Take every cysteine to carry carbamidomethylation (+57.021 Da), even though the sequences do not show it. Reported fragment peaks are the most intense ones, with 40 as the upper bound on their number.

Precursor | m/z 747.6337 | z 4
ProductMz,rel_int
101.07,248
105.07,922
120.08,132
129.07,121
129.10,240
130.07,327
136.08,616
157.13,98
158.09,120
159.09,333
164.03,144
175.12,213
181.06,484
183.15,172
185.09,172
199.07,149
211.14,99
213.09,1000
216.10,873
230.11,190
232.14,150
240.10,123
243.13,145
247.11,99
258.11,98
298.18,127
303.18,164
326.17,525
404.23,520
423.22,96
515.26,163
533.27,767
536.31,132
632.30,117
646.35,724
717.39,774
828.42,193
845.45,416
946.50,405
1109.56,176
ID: SQPDLPISKIDQWLEQYTQAIETAGR, 90%
Formula: C132H207N35O44 | Precursor mass error: +0.7 ppm | Explained intensity: 80% | Organism: Homo sapiens
Explained peaks:
immonium Q	101.07
internal AG	129.07
immonium Y	136.08
y1-NH3	158.09
immonium W	159.09
y1	175.12
internal LP-CO	183.15
internal PD-CO	185.09
b2-NH3	199.07
internal LP	211.14
internal PD	213.09
b2	216.10
internal TQ	230.11
y2	232.14
internal EQ-H2O	240.10
internal LE	243.13
internal EQ	258.11
internal PIS	298.18
y3	303.18
internal PDL	326.17
y4	404.23
y8(2+)	423.22
y5-H2O	515.26
y5	533.27
internal PDLPI	536.31
y6	646.35
y7	717.39
y8-NH3	828.42
y8	845.45
y9	946.50
y10	1109.56

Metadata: In terms of species, the sample is from Homo sapiens. Recorded for this sample: material: peripheral blood mononuclear cells; treatment: inflammatory stimulation plus dexamethasone; extract: nuclear proteins; method: Q Exactive LC-MS/MS. Proteins were proteolysed with trypsin. Fragmentation method: HCD.